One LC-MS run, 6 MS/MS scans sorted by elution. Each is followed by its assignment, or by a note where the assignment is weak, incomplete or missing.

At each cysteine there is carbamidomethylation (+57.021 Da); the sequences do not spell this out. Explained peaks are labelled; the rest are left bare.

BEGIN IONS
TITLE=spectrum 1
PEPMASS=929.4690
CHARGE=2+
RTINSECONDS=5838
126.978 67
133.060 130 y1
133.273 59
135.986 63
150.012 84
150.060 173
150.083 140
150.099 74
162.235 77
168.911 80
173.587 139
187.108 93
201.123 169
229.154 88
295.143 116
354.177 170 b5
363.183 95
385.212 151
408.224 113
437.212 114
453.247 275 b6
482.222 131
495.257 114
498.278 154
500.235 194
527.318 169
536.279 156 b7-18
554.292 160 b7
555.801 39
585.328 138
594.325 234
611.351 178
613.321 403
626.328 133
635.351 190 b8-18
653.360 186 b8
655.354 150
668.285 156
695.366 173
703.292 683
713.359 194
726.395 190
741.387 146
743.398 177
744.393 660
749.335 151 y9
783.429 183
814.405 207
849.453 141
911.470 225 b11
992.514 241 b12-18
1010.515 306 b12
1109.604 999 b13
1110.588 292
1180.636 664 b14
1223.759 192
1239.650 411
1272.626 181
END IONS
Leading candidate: GPAGAVTVGNSVVAAGSTASAN [probable, 90%]
Modifications: none
Cleavages seen: 9 of 21

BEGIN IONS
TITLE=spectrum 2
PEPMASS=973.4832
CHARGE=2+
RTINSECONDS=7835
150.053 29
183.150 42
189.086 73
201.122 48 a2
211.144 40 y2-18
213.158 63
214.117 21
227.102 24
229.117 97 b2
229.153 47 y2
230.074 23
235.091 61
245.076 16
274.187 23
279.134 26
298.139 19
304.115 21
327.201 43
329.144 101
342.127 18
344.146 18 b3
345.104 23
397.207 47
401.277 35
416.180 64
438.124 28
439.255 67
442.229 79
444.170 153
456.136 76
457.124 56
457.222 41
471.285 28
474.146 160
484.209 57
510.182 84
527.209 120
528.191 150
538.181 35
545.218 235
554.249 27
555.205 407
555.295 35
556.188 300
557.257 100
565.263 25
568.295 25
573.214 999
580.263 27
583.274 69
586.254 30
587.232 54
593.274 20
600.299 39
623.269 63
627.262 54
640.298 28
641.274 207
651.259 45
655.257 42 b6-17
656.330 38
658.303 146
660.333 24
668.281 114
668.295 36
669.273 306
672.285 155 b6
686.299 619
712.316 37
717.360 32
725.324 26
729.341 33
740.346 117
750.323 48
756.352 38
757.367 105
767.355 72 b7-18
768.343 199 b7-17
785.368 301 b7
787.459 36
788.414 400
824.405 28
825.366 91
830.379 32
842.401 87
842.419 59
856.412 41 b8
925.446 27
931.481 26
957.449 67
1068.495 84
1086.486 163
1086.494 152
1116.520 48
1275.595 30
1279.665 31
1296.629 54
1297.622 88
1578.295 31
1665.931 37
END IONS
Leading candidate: VEDEAQLAEFGATIGWPL [likely, 70%]; or another sequence or form [unlikely, 30%]

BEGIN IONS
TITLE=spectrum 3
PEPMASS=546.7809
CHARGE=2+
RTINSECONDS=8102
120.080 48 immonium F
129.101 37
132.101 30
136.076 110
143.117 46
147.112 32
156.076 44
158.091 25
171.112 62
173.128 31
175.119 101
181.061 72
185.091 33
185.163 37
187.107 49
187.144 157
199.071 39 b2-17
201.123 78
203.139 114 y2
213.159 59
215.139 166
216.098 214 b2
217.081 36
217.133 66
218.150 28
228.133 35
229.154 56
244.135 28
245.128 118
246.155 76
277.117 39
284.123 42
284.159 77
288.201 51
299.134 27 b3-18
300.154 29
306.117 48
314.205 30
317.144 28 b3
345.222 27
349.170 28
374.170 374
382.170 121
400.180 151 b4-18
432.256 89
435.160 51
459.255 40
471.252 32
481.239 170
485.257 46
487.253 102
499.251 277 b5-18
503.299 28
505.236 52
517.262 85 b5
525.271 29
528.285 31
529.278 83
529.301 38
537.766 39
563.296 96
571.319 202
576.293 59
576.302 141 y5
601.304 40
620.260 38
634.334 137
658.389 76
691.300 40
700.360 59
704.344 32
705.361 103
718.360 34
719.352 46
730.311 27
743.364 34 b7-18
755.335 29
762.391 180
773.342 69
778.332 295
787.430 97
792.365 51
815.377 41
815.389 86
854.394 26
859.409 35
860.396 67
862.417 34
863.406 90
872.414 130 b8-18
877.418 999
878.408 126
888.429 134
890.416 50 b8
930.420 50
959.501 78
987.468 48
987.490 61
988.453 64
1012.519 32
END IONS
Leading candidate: SQTTVPFEIA [possible, 55%]; or another sequence or form [possible, 45%]

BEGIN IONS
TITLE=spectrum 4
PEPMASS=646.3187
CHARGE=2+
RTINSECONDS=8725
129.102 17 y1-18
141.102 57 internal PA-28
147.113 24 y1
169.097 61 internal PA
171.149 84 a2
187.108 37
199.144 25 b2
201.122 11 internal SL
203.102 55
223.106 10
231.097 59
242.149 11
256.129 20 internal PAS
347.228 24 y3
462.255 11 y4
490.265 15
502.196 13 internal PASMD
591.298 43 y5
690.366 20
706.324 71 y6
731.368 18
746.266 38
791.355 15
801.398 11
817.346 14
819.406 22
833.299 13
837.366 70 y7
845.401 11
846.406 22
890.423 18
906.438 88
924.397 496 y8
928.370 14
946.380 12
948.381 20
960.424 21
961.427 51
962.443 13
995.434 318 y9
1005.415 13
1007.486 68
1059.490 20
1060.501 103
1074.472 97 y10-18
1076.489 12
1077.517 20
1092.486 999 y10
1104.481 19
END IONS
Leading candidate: VVPASMDEDSLK isolated at M+1 [confident, 99%]
Modifications: none
Cleavages seen: 9 of 11

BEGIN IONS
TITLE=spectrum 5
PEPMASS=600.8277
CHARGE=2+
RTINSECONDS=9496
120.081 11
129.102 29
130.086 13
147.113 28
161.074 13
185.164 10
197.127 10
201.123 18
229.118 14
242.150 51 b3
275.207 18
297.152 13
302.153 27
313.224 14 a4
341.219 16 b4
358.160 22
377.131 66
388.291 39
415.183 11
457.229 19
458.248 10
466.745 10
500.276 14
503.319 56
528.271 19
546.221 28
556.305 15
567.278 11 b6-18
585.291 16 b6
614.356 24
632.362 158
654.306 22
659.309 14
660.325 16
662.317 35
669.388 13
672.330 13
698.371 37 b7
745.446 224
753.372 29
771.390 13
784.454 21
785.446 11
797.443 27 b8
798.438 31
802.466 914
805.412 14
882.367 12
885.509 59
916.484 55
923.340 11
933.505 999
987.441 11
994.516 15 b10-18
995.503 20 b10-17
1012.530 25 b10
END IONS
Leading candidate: GALVEDIVNTVA [probable, 90%]
Modifications: none
Cleavages seen: 6 of 11

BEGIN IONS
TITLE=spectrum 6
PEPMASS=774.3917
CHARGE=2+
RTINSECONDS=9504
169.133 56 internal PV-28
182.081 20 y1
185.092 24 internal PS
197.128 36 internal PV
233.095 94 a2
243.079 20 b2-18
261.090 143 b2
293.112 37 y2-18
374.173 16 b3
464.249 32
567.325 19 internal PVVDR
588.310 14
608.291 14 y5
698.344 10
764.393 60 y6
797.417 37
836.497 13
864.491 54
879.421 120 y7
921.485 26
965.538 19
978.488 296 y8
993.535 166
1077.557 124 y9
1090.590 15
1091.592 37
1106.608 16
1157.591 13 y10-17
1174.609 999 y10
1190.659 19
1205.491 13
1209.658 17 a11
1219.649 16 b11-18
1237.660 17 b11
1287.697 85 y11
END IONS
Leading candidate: EMLPVVDRPSIEY [confident, 99%]
Modifications: none
Cleavages seen: 9 of 12

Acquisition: Sample source (organism): Schaalia odontolytica. Experimental condition: material: cell wall; medium: brain heart infusion (BHI) broth; time: 24 h growth; extract: mutanolysin-released cell wall proteins. Proteolysis was carried out with trypsin. The peptides were measured on Orbitrap Fusion.